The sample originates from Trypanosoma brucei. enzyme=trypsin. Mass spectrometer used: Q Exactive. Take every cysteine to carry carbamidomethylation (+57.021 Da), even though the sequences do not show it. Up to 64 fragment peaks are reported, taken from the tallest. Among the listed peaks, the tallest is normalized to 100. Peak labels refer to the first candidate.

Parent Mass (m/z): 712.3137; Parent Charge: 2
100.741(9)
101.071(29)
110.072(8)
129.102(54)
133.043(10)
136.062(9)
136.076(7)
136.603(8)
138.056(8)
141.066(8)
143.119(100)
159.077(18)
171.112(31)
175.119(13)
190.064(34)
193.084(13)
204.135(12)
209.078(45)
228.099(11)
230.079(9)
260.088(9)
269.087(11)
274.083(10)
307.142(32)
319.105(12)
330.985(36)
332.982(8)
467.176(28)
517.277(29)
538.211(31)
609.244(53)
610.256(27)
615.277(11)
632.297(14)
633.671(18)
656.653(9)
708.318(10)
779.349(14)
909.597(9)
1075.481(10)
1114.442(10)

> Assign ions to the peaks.
307.142 is y2, 467.176 is y3, 538.211 is y4, 609.244 is y5, 708.318 is y6, 779.349 is y7, 171.112 is b2, 129.102 is y1-H2O, 143.119 is a2, 133.043 is C(cam) immonium

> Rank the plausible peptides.
1. AVDNGSTAVAACCK (very likely)

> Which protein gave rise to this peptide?
Proteasome alpha 7 subunit (Tb03.27F10.710, D6XCY8), residues 28 to 41.